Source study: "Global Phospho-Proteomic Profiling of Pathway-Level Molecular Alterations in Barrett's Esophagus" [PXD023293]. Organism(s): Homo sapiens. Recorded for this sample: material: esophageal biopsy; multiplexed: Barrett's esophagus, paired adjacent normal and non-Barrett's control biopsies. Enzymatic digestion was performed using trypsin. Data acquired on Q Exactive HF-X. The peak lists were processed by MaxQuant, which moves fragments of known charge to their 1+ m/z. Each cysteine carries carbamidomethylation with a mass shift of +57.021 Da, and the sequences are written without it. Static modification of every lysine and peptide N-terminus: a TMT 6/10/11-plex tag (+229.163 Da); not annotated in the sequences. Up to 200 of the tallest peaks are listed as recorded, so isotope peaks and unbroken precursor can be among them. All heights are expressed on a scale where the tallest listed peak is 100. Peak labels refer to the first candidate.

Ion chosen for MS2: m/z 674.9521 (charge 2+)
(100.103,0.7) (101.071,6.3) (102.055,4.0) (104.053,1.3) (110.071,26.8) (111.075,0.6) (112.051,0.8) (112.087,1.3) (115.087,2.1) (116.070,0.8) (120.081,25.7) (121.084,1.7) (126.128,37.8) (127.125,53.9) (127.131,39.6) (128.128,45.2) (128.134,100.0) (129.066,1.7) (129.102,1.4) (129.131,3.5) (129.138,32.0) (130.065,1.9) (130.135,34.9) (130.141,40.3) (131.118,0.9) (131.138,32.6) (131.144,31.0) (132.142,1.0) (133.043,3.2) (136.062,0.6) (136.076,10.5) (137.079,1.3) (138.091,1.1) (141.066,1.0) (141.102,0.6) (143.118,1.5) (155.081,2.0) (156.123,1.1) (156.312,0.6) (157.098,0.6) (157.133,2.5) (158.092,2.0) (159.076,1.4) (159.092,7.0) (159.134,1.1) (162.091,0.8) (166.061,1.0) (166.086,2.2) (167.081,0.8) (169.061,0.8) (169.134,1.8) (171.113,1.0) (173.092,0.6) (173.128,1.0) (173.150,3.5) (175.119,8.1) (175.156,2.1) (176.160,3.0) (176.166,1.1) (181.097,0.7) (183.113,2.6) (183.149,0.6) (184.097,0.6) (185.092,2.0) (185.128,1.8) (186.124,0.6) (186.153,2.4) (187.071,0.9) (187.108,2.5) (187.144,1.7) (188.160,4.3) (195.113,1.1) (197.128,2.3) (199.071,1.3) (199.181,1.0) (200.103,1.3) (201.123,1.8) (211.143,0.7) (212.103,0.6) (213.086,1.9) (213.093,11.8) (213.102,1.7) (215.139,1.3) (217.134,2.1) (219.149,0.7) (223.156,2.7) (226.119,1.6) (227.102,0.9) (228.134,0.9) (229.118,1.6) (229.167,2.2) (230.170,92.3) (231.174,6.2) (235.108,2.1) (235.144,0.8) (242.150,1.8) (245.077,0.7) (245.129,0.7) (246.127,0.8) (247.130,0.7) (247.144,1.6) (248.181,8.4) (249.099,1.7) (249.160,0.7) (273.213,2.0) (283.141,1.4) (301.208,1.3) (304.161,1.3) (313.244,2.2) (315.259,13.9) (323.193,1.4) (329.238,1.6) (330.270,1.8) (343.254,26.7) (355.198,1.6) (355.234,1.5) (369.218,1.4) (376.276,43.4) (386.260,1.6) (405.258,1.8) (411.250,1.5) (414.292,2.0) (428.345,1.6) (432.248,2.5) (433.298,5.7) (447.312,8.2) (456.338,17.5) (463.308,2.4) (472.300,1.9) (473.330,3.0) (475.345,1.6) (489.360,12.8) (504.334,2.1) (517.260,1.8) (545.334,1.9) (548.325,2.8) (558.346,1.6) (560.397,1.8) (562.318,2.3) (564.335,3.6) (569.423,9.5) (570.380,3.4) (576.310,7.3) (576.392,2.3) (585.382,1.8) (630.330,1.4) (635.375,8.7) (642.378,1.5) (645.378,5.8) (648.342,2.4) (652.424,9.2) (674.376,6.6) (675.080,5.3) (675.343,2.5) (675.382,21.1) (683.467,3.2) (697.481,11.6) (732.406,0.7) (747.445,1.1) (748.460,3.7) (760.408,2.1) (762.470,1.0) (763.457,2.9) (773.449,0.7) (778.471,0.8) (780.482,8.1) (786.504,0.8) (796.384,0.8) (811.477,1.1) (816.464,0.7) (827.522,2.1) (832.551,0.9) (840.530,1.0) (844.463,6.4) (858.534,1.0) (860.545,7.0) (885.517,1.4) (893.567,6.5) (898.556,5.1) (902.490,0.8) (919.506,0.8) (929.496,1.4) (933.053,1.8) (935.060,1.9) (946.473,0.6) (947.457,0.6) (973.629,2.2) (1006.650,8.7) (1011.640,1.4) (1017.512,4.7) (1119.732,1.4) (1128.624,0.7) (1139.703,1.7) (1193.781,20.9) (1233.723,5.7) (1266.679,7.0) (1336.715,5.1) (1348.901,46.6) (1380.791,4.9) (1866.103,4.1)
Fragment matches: immonium Q at 101.07 | reporter at 126.13 | reporter at 127.13 | reporter at 127.13 | reporter at 128.13 | reporter at 128.13 | reporter at 129.13 | reporter at 129.14 | reporter at 130.14 | reporter at 130.14 | reporter at 131.14 | reporter at 131.14 | reporter 13C at 132.14 | immonium Y at 136.08 | immonium Y 13C at 137.08 | cleaved tag at 230.17 | cleaved tag 13C at 231.17 | a1 at 315.26 | b1 at 343.25 | LLQ internal at 355.23 | y1 at 376.28 | a2 at 428.35 | b2 at 456.34 | y2 at 489.36 | b3 at 569.42 | y3 at 652.42 | b4 at 697.48 | y4-H2O at 762.47 | y4-NH3 at 763.46 | y4 at 780.48 | a5 at 832.55 | b5 at 860.55 | y5 at 893.57 | b6 at 973.63 | y6 at 1006.65 | prec at 1348.90
Sequence: ILLQYLK (prob. 50%); alternatively LLLQYLK (prob. 50%)
Leucine and isoleucine cannot be told apart here.